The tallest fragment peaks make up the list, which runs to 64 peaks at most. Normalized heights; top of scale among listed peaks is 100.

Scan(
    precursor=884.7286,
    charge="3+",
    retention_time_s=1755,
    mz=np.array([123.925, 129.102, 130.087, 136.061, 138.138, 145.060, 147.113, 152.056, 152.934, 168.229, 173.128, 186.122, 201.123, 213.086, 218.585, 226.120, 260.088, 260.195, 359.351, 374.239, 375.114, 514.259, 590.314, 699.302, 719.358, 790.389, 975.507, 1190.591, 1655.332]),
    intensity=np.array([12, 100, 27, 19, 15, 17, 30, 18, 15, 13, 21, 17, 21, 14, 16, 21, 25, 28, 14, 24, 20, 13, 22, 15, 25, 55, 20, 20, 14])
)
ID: SGDDENKEEETVETNGKAESENLK
Certainty: very likely, 90%
PTMs: none | Molecular formula: C105H170N30O50 | Monoisotopic mass: 2651.1682 Da | Cleavages seen: 11 of 23 | Residues the ladder does not order: S1-G2, E5-E13, T14-N15, G16-K17, S20-E21
Labelled peaks:
  129.102 y1-H2O
  790.389 y7
  147.113 y1
  260.195 y2
  130.087 y1-NH3
  260.088 b3
  719.358 y6
  374.239 y3
  590.314 y5
  201.123 internal-TV
  173.128 internal-TV-CO
  375.114 b4
  975.507 y9
  1190.591 y11
  186.122 internal-GK
  145.060 b2

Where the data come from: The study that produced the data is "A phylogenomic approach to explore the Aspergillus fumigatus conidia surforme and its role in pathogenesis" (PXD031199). Sample conditions: material: conidial surface peptides (trypsin shaving); medium: potato dextrose agar. Digestion enzyme: trypsin. The peptides were measured on Q Exactive HF.